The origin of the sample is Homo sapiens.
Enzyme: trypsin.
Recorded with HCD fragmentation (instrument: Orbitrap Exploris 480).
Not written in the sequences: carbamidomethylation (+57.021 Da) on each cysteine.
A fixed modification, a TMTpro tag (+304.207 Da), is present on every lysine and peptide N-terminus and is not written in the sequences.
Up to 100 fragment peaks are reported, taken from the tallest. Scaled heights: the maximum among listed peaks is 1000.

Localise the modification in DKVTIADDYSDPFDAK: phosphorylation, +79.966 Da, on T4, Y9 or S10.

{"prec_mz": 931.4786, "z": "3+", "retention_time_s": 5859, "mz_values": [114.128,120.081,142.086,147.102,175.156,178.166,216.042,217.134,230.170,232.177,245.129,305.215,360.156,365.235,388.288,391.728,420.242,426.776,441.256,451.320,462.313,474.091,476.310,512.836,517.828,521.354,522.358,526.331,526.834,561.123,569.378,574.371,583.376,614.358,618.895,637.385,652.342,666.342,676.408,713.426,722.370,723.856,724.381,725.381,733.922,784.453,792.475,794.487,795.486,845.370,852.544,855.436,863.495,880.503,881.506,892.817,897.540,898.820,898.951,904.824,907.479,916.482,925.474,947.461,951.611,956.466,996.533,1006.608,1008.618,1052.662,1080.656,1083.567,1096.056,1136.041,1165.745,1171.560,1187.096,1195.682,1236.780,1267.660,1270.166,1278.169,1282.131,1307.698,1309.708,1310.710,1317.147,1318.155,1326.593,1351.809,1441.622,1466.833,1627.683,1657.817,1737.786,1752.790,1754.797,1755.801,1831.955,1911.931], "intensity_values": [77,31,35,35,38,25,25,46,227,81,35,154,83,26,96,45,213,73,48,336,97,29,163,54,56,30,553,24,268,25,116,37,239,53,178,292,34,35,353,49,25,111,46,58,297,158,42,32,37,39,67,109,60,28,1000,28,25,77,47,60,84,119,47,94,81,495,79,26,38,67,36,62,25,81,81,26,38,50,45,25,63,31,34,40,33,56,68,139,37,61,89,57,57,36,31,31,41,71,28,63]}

DKVTIADDY(+79.97)SDPFDAK, modified at Y9. The modification must be on Y9, not on S10, to fit b9(2+) at 855.436 and y7 at 1083.567. Checked against b4(2+) at 526.834, b7(2+) at 676.408 and b8(2+) at 733.922: Y9 fits, no fit for T4.

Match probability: 99%
Marked peaks: 451.320 = y1, 522.358 = y2, 637.385 = y3, 784.453 = y4, 881.506 = y5, 441.256 = y5(2+), 996.533 = y6, 1083.567 = y7, 1326.593 = y8, 1441.622 = y9, 1627.683 = y11, 1187.096 = y15(2+), 420.242 = b1, 852.544 = b2, 426.776 = b2(2+), 951.611 = b3, 476.310 = b3(2+), 1052.662 = b4, 526.834 = b4(2+), 1165.745 = b5, 583.376 = b5(2+), 1236.780 = b6, 618.895 = b6(2+), 1351.809 = b7, 676.408 = b7(2+), 1466.833 = b8, 733.922 = b8(2+), 855.436 = b9(2+), 898.951 = b10(2+), 1911.931 = b11, 956.466 = b11(2+), 1136.041 = b14(2+), 1171.560 = b15(2+), 863.495 = y5-H2O, 517.828 = b4-H2O(2+), 574.371 = b5-H2O(2+), 947.461 = b11-H2O(2+), 898.820 = precursor-H3PO4(3+), 925.474 = precursor-H2O(3+), 217.134 = internal PF-CO, 245.129 = internal PF, 360.156 = internal DPF, 474.091 = internal DDY(+79.97), 561.123 = internal DDY(+79.97)S, 120.081 = F immonium, 216.042 = Y(ph) immonium, 305.215 = tag ion